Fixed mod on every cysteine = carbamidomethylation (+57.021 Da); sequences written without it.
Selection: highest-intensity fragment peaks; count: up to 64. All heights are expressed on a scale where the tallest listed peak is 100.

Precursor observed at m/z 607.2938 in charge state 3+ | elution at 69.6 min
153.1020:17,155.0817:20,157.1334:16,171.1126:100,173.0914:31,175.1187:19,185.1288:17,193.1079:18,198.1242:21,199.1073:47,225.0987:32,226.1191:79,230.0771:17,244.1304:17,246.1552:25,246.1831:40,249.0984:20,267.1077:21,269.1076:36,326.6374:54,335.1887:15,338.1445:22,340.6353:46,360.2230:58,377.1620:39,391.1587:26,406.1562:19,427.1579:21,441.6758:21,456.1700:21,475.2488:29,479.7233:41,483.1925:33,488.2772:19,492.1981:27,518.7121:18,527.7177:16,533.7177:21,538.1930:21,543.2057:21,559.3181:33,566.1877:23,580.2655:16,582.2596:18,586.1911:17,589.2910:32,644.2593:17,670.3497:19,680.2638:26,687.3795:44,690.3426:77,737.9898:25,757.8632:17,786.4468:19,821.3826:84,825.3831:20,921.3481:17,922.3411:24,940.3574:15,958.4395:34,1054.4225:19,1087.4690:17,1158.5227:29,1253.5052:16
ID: GSYEEHM(ox)ALVQALEAR (confidence 90%)
Formula: C77H122N22O27S
Precursor error: +1.4 ppm
Share of listed intensity explained: 11%
Bond coverage: 7 of 15
Protein's organism: Cupriavidus metallidurans
Measured neutral mass: 1818.860 Da
Residues the ladder does not order: G1-A8, L13-E14
Peak identities:
y1: 175.1187
y2: 246.1552
y6-H2O++: 335.1887
y4: 488.2772
y5: 559.3181
y6-NH3: 670.3497
y6: 687.3795
y7: 786.4468
b8: 921.3481

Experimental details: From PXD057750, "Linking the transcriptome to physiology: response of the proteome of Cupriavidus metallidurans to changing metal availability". Material from Cupriavidus metallidurans CH34 was analysed. Recorded for this sample: medium: Tris-buffered mineral salt medium with sodium gluconate. Proteolysis: trypsin. The instrument was Orbitrap Exploris 480, and the fragmentation method was HCD.